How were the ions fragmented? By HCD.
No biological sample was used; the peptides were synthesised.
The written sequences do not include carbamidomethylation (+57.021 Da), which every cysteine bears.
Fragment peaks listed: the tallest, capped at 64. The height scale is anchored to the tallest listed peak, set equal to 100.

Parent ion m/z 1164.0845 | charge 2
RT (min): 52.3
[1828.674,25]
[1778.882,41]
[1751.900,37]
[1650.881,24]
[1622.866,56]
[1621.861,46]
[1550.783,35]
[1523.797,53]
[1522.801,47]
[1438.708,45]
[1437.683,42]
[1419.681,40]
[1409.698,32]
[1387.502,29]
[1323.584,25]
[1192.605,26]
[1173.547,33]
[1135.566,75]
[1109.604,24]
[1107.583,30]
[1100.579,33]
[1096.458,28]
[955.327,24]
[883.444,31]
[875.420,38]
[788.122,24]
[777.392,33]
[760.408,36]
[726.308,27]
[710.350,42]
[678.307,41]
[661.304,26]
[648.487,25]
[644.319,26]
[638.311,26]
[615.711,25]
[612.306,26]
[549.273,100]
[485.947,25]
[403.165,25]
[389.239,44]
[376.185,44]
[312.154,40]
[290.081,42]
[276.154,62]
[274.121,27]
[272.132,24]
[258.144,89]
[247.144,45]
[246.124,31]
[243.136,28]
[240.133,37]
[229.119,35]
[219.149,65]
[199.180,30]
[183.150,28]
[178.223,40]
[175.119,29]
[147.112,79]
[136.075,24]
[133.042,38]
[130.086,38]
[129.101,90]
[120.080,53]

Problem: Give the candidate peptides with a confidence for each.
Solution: FVEVERDFLSAGSLVECLEK, probability 0.99

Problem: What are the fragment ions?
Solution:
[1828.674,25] none
[1778.882,41] b16
[1751.900,37] none
[1650.881,24] none
[1622.866,56] none
[1621.861,46] none
[1550.783,35] b14
[1523.797,53] none
[1522.801,47] none
[1438.708,45] none
[1437.683,42] b13
[1419.681,40] b13-H2O
[1409.698,32] a13
[1387.502,29] none
[1323.584,25] none
[1192.605,26] y11
[1173.547,33] none
[1135.566,75] b9
[1109.604,24] none
[1107.583,30] a9
[1100.579,33] none
[1096.458,28] none
[955.327,24] none
[883.444,31] none
[875.420,38] b7
[788.122,24] none
[777.392,33] y6
[760.408,36] b6
[726.308,27] none
[710.350,42] b13-H2O^2+
[678.307,41] y5
[661.304,26] none
[648.487,25] none
[644.319,26] none
[638.311,26] b11-H2O^2+
[615.711,25] none
[612.306,26] none
[549.273,100] y4
[485.947,25] none
[403.165,25] internal ECL
[389.239,44] y3
[376.185,44] b3
[312.154,40] none
[290.081,42] internal EC
[276.154,62] y2
[274.121,27] internal CL
[272.132,24] internal RD
[258.144,89] y2-H2O
[247.144,45] b2
[246.124,31] internal CL-CO
[243.136,28] none
[240.133,37] none
[229.119,35] internal VE
[219.149,65] a2
[199.180,30] none
[183.150,28] none
[178.223,40] none
[175.119,29] none
[147.112,79] y1
[136.075,24] none
[133.042,38] Imm-C(cam)
[130.086,38] y1-NH3
[129.101,90] y1-H2O
[120.080,53] Imm-F

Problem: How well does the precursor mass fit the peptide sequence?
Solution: Taking 1164.0830 as the calculated m/z, the error equals +1.3 ppm.

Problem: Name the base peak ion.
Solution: At m/z 549.273: y4, corresponding to the last 4 residues (CLEK), charge 1+.

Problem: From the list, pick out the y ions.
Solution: y1, y2, y3, y4, y5, y6 and y11.

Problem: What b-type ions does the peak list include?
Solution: b2, b3, b6, b7, b9, b13, b14 and b16.